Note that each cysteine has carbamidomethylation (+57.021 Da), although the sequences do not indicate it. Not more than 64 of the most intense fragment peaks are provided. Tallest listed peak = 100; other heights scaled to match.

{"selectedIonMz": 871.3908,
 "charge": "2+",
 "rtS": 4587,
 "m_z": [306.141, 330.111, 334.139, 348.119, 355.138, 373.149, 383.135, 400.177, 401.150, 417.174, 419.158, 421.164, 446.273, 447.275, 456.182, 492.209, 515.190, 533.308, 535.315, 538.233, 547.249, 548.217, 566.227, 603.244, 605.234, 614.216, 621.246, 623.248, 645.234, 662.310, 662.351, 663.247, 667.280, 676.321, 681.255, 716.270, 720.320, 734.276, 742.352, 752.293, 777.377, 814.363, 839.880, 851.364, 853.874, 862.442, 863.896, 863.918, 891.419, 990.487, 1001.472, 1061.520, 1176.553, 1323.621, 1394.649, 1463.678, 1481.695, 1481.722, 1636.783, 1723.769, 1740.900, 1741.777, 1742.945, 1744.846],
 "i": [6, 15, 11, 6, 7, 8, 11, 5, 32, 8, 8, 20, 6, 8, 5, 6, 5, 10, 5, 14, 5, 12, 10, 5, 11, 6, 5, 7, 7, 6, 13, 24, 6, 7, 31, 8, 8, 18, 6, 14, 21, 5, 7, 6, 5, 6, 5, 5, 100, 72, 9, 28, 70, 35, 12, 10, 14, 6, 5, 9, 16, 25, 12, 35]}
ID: EMSAFDAVNDESWLK
Posterior probability: 99%
Not ruled out: none
Modified residues: none
Monoisotopic mass: 1740.7665 Da
Error: +0.3 ppm
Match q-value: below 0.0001
Measured neutral mass: 1740.767 Da
Residues the ladder does not order: E1-M2, W13-K15
Assigned peaks:
mz,ion
330.111,b3-H2O
334.139,int. AFD
348.119,b3
401.150,b4-H2O
419.158,b4
446.273,y3
533.308,y4
538.233,a5
548.217,b5-H2O
566.227,b5
662.310,y11^2
662.351,y5
663.247,b6-H2O
681.255,b6
734.276,b7-H2O
752.293,b7
777.377,y6
851.364,b8
891.419,y7
990.487,y8
1061.520,y9
1176.553,y10
1323.621,y11
1394.649,y12
1463.678,y13-H2O
1481.695,y13
1741.777,precursor

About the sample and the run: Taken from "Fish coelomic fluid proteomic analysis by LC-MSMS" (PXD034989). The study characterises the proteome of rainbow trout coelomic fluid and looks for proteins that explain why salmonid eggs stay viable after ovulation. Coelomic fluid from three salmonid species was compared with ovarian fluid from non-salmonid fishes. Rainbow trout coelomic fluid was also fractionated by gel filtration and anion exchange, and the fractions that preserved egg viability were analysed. The enzyme used for digestion was trypsin. Note that the instrument was timsTOF Pro.